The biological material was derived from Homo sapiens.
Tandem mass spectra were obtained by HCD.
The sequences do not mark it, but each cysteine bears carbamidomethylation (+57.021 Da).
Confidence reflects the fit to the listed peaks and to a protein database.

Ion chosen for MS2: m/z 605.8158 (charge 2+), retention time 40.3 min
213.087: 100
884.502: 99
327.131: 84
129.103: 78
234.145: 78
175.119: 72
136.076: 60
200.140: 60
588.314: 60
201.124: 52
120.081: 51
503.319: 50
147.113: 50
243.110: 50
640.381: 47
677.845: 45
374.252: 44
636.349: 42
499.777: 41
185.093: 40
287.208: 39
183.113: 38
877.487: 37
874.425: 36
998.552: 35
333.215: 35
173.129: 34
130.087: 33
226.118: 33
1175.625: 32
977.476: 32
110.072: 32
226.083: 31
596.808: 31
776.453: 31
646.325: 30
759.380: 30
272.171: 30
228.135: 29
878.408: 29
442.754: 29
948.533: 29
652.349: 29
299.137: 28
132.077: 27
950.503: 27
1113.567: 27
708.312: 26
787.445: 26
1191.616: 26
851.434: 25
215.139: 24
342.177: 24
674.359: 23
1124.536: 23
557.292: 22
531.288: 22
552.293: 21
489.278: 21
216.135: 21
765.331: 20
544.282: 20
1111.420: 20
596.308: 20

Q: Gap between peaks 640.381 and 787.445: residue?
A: Observed difference: 147.064. Matching residue: phenylalanine (F). Residue mass: 147.068.

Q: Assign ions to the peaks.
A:
y1	147.113
y2	234.145
y3	333.215
y5	503.319
y6	640.381
y7	787.445
y8	884.502
y8²⁺	442.754
y9	998.552
y9²⁺	499.777
y10	1113.567
y10²⁺	557.292
b2	213.087
b3	327.131
b6	708.312
b7	765.331
b8	878.408
b9	977.476
y1-H2O	129.103
y1-NH3	130.087
y2-H2O	216.135
a2	185.093
a3	299.137
precursor-H2O²⁺	596.808
int(PFHGI)	552.293
immonium H	110.072
immonium F	120.081

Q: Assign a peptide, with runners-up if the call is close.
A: PDNPFHGIVSK [secure]

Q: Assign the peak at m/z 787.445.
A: m/z 787.445: y7, the last 7 residues (FHGIVSK), charge 1+.

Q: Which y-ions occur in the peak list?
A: y1, y2, y3, y5, y6, y7, y8, y9 and y10.

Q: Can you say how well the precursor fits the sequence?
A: A theoretical m/z of 605.8144 puts the error at +2.3 ppm.

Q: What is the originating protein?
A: Vacuolar protein sorting-associated protein 53 homolog (VPS53, Q5VIR6), residues 413 to 423.